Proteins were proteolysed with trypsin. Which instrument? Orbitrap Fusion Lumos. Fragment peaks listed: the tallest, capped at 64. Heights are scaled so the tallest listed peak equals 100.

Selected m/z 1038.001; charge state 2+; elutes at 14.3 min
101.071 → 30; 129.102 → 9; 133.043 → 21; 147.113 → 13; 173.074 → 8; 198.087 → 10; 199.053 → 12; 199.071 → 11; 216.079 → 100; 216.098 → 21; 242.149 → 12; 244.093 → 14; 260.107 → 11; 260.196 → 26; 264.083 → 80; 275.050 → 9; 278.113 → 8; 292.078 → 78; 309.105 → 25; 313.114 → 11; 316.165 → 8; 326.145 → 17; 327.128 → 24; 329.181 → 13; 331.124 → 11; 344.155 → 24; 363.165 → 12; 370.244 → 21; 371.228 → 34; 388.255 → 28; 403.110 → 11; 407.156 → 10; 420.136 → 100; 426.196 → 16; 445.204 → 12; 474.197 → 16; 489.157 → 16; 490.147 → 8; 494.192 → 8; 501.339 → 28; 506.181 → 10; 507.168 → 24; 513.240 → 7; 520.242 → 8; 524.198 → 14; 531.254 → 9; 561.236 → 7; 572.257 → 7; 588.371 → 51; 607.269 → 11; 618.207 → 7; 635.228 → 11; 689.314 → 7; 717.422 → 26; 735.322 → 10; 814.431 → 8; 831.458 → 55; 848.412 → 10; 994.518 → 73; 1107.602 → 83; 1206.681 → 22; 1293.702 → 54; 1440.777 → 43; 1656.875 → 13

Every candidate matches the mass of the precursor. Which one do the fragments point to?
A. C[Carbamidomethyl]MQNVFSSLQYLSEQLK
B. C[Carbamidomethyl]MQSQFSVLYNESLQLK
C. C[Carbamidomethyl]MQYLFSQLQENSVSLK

Select B (C[Carbamidomethyl]MQSQFSVLYNESLQLK). b and y ions that find a matching peak: 6 for A, 15 for B and 4 for C.

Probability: 0.99
Fragment annotation: 147.113 y1; 260.196 y2; 388.255 y3; 501.339 y4; 588.371 y5; 831.458 y7; 994.518 y8; 1107.602 y9; 1206.681 y10; 1293.702 y11; 1440.777 y12; 292.078 b2; 420.136 b3; 507.168 b4; 635.228 b5; 129.102 y1-H2O; 370.244 y3-H2O; 371.228 y3-NH3; 814.431 y7-NH3; 403.110 b3-NH3; 489.157 b4-H2O; 490.147 b4-NH3; 618.207 b5-NH3; 133.043 a1; 264.083 a2; 198.087 internal QS-H2O; 216.098 internal QS; 242.149 internal LQ; 244.093 internal NE; 260.107 internal MQ; 278.113 internal YN; 313.114 internal NES-H2O; 326.145 internal QSQ-H2O; 329.181 internal SLQ; 331.124 internal NES; 344.155 internal QSQ; 363.165 internal SQF; 407.156 internal YNE; 520.242 internal LYNE; 101.071 Q immonium